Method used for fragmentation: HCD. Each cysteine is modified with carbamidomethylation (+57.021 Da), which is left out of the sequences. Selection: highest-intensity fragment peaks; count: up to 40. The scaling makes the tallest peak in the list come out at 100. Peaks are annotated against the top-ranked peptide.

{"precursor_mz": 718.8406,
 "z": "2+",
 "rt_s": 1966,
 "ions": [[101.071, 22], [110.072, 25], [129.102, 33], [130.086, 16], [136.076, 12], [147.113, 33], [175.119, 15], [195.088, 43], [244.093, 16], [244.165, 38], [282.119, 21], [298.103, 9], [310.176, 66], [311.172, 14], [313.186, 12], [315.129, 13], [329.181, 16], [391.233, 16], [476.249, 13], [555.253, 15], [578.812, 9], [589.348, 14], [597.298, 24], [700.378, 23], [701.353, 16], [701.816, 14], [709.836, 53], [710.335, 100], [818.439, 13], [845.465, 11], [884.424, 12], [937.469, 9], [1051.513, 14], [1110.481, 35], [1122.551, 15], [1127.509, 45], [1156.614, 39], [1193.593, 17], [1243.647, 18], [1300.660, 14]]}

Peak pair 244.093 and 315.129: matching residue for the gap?
The residue matching the gap of 71.036 is alanine (A), residue mass 71.037.

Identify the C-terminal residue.
Lysine (K).

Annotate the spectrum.
y1 147.113; y2 310.176; y7 937.469; y8 1051.513; y9 1122.551; y10 1193.593; y10^2 597.298; b2 244.093; b3 315.129; b10 1127.509; y1-H2O 129.102; y1-NH3 130.086; b3-NH3 298.103; b10-NH3 1110.481; b10-H2O^2 555.253; a1 101.071; parent-H2O^2 709.836; imm(Y) 136.076

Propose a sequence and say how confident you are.
QDAANNLREDYK 99%

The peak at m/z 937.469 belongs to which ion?
m/z 937.469 = y7; the last 7 residues (NLREDYK), charge 1+.

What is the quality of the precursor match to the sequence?
Calculated m/z: 718.8419; error: -1.8 ppm.

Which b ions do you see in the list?
b2, b3 and b10.